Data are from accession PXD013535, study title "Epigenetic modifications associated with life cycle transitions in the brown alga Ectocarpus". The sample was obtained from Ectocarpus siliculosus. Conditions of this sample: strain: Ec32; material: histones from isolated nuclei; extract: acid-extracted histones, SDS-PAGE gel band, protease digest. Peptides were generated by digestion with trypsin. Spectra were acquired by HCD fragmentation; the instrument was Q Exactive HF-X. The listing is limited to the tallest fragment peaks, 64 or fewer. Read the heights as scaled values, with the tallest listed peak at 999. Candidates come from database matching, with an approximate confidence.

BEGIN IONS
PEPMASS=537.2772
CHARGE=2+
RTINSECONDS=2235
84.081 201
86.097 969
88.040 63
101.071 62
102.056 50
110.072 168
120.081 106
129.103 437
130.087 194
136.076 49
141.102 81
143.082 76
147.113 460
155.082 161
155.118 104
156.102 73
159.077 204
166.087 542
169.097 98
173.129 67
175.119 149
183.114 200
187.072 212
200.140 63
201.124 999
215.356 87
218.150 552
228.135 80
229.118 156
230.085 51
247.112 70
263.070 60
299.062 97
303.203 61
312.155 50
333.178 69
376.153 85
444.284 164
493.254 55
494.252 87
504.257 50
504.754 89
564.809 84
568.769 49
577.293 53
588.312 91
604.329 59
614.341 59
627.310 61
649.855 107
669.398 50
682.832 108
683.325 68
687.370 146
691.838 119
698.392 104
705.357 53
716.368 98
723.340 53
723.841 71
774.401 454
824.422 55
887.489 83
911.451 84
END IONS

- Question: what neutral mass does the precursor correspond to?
  1072.540 Da = 2 × (m/z − 1.00728).

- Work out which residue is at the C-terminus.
  Lysine (K).

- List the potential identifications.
  DAISNEPSIK
Assignment confidence: 99%

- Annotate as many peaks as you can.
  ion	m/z
Imm-K-NH3	84.081
Imm-L/I	86.097
a1+	88.040
Imm-E	102.056
y1-H2O+	129.103
y1-NH3+	130.087
y1+	147.113
a2+	159.077
b2+	187.072
y4+	444.284
y6+	687.370
y7+	774.401
y8+	887.489

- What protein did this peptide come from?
  Elongation factor Tu, chloroplastic (tufA, D1J725), residues 180 to 189.

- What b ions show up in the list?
  b2.

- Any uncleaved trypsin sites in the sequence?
  None present.

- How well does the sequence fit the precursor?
  Calc. m/z 537.2773, error -0.2 ppm.